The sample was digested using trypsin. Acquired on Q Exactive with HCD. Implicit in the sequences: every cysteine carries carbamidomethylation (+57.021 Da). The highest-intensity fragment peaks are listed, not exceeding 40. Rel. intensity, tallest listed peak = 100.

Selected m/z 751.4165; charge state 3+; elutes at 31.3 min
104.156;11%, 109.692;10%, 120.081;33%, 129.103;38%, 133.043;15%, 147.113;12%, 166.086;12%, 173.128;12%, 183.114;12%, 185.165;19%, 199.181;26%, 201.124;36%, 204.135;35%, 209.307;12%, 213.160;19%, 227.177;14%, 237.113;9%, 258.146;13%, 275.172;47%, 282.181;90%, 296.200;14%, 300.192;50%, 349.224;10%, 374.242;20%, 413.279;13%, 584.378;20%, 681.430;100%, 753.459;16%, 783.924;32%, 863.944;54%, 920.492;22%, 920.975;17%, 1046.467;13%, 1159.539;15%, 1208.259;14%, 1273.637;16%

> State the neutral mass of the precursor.
It comes to 2251.228 Da, via (m/z − 1.00728) × 3.

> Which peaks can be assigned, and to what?
- y_1 +K, 147.113
- y_2 +G, 204.135
- y_3 +A, 275.172
- y_4 +V, 374.242
- y_6 +PL, 584.378
- y_7 +P, 681.430
- y_16++, 783.924
- y_17++ +C, 863.944
- y_18++ +L, 920.492
- b_2 +LS, 201.124
- b_3 +V, 300.192
- b_4 +L, 413.279
- y_1-H2O, 129.103
- y_3-NH3, 258.146
- b_2-H2O, 183.114
- b_3-H2O, 282.181
- a_2, 173.128
- internal VL-CO, 185.165
- internal LL-CO, 199.181
- internal VL, 213.160
- internal LL, 227.177
- imm(C(cam)), 133.043

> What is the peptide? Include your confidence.
* LSVLLCANADGSEKLPPLVAGK: 0.99

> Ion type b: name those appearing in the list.
b2, b3 and b4.

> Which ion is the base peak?
Assignment for m/z 681.430: y_7, i.e. the last 7 residues (PPLVAGK), charge 1+.

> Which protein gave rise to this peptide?
Major centromere autoantigen B (CENPB, P07199), residues 225 to 246.